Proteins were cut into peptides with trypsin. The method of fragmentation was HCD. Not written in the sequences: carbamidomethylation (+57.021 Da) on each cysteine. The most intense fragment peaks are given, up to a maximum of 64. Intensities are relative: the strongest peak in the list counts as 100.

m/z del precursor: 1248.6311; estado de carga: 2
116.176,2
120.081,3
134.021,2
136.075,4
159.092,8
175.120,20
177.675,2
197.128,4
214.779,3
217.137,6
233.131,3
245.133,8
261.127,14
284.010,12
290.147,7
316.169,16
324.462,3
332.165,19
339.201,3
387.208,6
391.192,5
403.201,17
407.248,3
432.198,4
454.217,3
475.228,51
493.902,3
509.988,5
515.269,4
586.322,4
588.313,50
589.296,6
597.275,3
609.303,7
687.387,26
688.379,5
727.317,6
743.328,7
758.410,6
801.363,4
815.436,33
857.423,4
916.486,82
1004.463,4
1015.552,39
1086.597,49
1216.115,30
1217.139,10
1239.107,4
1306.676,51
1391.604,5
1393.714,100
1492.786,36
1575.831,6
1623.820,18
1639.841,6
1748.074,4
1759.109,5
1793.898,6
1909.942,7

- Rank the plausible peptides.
  M[+15.9949]LAAWNGLMVSGYAVTGAVLGQDR, 0.98

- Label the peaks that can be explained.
  175.120  y1
290.147  y2
475.228  y4
588.313  y5
687.387  y6
758.410  y7
815.436  y8
916.486  y9
1015.552  y10
1086.597  y11
1306.676  y13
1393.714  y14
1492.786  y15
1623.820  y16
1793.898  y18
261.127  b2
332.165  b3
403.201  b4
1004.463  b9
197.128  b2-CH4SO
339.201  b4-CH4SO
743.328  b7-NH3
233.131  a2
217.137  int LM-CO
245.133  int LM
136.075  imm Y
159.092  imm W

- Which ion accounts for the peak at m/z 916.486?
  m/z 916.486, ion y9, the last 9 residues (TGAVLGQDR), charge 1+.